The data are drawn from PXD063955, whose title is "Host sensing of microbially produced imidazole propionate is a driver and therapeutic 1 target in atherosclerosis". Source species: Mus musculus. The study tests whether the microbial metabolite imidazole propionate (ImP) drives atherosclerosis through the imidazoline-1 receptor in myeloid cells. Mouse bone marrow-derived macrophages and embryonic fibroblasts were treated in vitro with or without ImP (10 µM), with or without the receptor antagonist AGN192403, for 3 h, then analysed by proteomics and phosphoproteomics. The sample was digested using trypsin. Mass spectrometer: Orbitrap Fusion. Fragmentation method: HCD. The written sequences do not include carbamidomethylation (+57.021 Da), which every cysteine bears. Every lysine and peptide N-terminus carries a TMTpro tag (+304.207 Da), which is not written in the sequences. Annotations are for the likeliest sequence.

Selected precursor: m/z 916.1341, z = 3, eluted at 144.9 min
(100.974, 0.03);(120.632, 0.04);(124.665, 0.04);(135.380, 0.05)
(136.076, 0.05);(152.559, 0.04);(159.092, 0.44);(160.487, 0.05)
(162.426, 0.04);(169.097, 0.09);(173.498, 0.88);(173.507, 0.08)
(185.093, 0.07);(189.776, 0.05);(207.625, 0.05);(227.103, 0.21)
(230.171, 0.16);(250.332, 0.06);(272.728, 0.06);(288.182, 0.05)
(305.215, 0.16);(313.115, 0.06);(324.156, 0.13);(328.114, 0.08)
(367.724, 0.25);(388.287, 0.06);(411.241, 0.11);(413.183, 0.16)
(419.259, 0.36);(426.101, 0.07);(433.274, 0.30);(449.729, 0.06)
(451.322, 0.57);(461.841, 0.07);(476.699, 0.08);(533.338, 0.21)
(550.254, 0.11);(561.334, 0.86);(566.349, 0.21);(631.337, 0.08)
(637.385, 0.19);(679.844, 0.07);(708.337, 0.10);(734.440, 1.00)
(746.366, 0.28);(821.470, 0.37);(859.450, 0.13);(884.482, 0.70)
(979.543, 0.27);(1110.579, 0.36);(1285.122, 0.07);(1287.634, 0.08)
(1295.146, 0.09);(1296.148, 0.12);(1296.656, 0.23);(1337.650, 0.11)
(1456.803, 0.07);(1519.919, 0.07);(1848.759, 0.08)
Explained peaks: 451.322 [y1] | 566.349 [y2] | 637.385 [y3] | 734.440 [y4] | 367.724 [y4++] | 821.470 [y5] | 411.241 [y5++] | 979.543 [y7] | 1337.650 [y11] | 433.274 [b1] | 561.334 [b2] | 884.482 [b5] | 1110.579 [b7] | 1296.656 [b8] | 533.338 [a2] | 169.097 [int. PA] | 185.093 [int. SP] | 227.103 [int. PE] | 324.156 [int. PPE] | 413.183 [int. PEW] | 550.254 [int. PPEPE] | 159.092 [imm(W)] | 305.215 [intact tag]
Rank 1: QQPPEPEWIGDGEGTSPADK (0.99)
Formula: C108[13C]14H186N26[15N]4O41
Monoisotopic mass: 2745.3743 Da
Mass error: +2.3 ppm
Intensity explained: 65%
From protein: ATP-binding cassette sub-family F member 1 (Abcf1, Q6P542)
Residues: 7-26
Organism: Mus musculus
Precursor neutral mass: 2745.380 Da
Stretches of unproven order: P3-E5, P6-E7, G10-E13, G14-T15